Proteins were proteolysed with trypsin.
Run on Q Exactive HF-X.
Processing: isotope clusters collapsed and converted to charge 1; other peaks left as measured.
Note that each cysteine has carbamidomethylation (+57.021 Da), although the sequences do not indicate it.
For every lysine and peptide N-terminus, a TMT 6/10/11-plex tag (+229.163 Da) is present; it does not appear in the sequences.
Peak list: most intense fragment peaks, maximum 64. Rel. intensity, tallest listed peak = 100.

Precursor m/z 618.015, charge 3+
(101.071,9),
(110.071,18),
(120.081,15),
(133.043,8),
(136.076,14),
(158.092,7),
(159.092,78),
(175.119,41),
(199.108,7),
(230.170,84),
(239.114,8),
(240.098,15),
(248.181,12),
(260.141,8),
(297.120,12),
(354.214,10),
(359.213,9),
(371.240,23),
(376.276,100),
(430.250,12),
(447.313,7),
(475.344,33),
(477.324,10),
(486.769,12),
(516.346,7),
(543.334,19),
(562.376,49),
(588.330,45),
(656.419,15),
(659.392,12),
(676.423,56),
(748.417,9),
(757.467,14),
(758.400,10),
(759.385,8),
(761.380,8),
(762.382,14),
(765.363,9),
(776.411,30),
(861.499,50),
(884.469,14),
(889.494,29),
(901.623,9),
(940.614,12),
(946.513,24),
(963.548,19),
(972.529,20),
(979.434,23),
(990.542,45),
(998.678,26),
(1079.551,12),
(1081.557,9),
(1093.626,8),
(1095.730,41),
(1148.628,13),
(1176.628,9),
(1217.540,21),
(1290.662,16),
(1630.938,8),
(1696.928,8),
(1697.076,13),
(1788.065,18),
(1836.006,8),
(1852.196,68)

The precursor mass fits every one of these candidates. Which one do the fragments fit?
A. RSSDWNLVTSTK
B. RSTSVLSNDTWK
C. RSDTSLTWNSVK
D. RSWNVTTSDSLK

Best fit: C

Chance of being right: 0.99
Fragment annotation: 376.276: y(1), 475.344: y(2), 562.376: y(3), 676.423: y(4), 963.548: y(6), 588.330: b(3), 776.411: b(5), 889.494: b(6), 990.542: b(7), 1176.628: b(8), 1290.662: b(9), 659.392: y(4)-17, 946.513: y(6)-17, 758.400: b(5)-18, 759.385: b(5)-17, 972.529: b(7)-18, 486.769: b(7)-18^2, 748.417: a(5), 861.499: a(6), 1148.628: a(8), 159.092: immonium W, 230.170: tag ion